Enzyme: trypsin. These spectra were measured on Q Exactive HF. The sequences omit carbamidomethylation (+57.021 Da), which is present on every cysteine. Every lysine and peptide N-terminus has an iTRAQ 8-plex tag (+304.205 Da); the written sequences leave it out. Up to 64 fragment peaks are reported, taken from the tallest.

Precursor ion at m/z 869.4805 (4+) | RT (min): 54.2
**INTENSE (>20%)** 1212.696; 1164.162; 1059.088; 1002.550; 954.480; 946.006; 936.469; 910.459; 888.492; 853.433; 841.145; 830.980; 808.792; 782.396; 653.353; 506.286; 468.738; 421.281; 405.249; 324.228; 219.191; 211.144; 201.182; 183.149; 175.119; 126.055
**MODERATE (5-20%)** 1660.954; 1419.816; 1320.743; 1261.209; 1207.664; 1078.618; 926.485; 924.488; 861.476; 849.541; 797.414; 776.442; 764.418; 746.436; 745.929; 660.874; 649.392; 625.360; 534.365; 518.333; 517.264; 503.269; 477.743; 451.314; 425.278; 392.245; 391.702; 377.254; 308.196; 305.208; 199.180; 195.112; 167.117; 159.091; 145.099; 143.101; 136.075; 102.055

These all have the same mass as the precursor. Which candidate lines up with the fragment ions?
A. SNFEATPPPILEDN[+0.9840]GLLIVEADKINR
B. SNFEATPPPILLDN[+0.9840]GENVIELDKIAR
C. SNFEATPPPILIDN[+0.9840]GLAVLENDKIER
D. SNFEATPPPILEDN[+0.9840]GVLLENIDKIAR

C, namely SNFEATPPPILIDN[+0.9840]GLAVLENDKIER. Counting the matched b and y ions gives 15 for A, 19 for B, 27 for C and 15 for D.

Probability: 99%
Fragment assignments: y1 +R = 175.119, y4 +KIE = 849.541, y4^2+ = 425.278, y6 +ND = 1078.618, y7 +E = 1207.664, y8 +L = 1320.743, y8^2+ = 660.874, y9 +V = 1419.816, y10^2+ +A = 745.929, y12 +GL = 1660.954, y12^2+ = 830.980, y13^2+ +N[+0.9840] = 888.492, y14^2+ +D = 946.006, y15^2+ +I = 1002.550, y16^2+ +L = 1059.088, y18^2+ +PI = 1164.162, y18^3+ = 776.442, y19^2+ +P = 1212.696, y19^3+ = 808.792, y20^2+ +P = 1261.209, y20^3+ = 841.145, b1 +S = 392.245, b2 +N = 506.286, b3 +F = 653.353, b4 +E = 782.396, b5 +A = 853.433, b6 +T = 954.480, b6-18 = 936.469, a3 = 625.360, a6 = 926.485, internal PP-28 = 167.117, internal PI-28 = 183.149, internal PP = 195.112, internal PI = 211.144, internal PPI = 308.196, internal PIL = 324.228, internal PPPI = 405.249, internal PPIL = 421.281, internal PPPIL = 518.333, internal PPILI = 534.365, internal PPILID = 649.392, Imm-E = 102.055, y10^2+ isotope = 746.436